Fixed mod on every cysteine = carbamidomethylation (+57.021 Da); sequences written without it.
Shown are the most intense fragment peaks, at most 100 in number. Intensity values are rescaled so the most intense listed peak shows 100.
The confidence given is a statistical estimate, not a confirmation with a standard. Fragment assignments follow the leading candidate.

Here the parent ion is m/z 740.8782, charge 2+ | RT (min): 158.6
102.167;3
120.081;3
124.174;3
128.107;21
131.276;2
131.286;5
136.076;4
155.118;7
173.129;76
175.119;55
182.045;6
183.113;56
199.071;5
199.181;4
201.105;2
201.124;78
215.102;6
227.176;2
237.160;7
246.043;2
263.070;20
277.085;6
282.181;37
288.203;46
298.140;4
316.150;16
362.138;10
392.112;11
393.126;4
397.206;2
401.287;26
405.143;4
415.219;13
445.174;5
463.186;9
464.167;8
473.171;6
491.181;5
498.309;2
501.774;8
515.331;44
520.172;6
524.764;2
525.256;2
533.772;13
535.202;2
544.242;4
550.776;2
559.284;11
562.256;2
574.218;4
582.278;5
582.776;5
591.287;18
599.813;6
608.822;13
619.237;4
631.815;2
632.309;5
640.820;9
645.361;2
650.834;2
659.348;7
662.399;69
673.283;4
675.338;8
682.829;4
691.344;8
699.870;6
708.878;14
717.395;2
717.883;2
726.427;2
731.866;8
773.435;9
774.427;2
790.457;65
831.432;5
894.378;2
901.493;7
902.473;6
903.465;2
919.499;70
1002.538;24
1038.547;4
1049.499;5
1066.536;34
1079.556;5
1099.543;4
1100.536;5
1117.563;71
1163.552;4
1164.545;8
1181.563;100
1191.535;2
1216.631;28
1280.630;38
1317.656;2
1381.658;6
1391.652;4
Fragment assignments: y1 +R = 175.119 | y2 +L = 288.203 | y3 +L = 401.287 | y4 +N = 515.331 | y5 +F = 662.399 | y6 +Q = 790.457 | y7 +E = 919.499 | y8 +M(ox) = 1066.536 | y8^2+ = 533.772 | y9 +D = 1181.563 | y9^2+ = 591.287 | y10 +V = 1280.630 | y10^2+ = 640.820 | y11^2+ +T = 691.344 | b2 +VT = 201.124 | b4 +VD = 415.219 | b5 +M(ox) = 562.256 | y4-NH3 = 498.309 | y6-NH3 = 773.435 | y7-H2O = 901.493 | y7-NH3 = 902.473 | y8-CH4SO = 1002.538 | y8-CH4SO^2+ = 501.774 | y8-H2O^2+ = 524.764 | y8-NH3^2+ = 525.256 | y9-CH4SO = 1117.563 | y9-H2O = 1163.552 | y9-NH3 = 1164.545 | y9-CH4SO^2+ = 559.284 | y9-H2O^2+ = 582.278 | y9-NH3^2+ = 582.776 | y10-CH4SO = 1216.631 | y10-CH4SO^2+ = 608.822 | y10-H2O^2+ = 631.815 | y10-NH3^2+ = 632.309 | y11-CH4SO^2+ = 659.348 | y11-NH3^2+ = 682.829 | b2-H2O = 183.113 | b3-H2O = 282.181 | b4-H2O = 397.206 | b5-H2O = 544.242 | b6-H2O = 673.283 | a2 = 173.129 | precursor-CH4SO^2+ = 708.878 | precursor-H2O^2+ = 731.866 | LL-CO internal = 199.181 | VD internal = 215.102 | LL internal = 227.176 | DM(ox) internal = 263.070 | M(ox)E internal = 277.085 | TVD-H2O internal = 298.140 | TVD internal = 316.150 | VDM(ox) internal = 362.138 | DM(ox)E internal = 392.112 | M(ox)EQ internal = 405.143 | TVDM(ox) internal = 463.186 | VDM(ox)E internal = 491.181 | DM(ox)EQ internal = 520.172 | F immonium = 120.081
Plausible peptides:
#1 VTVDM(ox)EQFNLLR (confidence 0.99)
Monoisotopic mass: 1479.7392 Da | Share of listed intensity explained: 87% | Residues the ladder does not order: none

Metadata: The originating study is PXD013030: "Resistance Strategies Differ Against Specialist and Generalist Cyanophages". Experimental condition: organism: Synechococcus; treatment: cyanophage infection. Proteins were cut into peptides with trypsin. Setup: Q Exactive, HCD.